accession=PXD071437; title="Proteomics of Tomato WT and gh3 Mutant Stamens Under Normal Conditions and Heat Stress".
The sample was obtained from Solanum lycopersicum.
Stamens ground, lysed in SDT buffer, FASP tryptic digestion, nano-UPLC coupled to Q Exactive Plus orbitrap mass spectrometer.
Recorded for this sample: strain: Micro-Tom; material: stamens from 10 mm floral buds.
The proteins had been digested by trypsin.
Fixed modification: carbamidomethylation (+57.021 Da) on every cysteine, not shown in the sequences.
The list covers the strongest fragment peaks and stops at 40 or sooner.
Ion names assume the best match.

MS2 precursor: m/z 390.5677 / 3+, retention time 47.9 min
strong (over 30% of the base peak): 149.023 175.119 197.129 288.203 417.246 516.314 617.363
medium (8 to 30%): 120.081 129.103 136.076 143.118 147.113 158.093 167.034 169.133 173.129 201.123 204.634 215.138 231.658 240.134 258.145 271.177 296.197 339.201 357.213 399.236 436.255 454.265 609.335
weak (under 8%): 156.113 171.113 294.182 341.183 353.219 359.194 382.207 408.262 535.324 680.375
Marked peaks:
158.093,y1-NH3
169.133,internal-PV-CO
173.129,internal-VT-CO
175.119,y1
197.129,internal-PV
201.123,internal-VT
240.134,b2-H2O
258.145,b2
271.177,y2-NH3
288.203,y2
296.197,internal-PVV
399.236,y3-H2O
417.246,y3
436.255,b4-H2O
454.265,b4
516.314,y4
535.324,b5-H2O
617.363,y5
Suggested sequence: EKPVVTVELR (98%)
Formula: C52H92N14O16; Precursor mass error: -0.3 ppm; Explained intensity: 62%; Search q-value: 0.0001; Order not fixed by the main ion series: E1-K2, P3-V4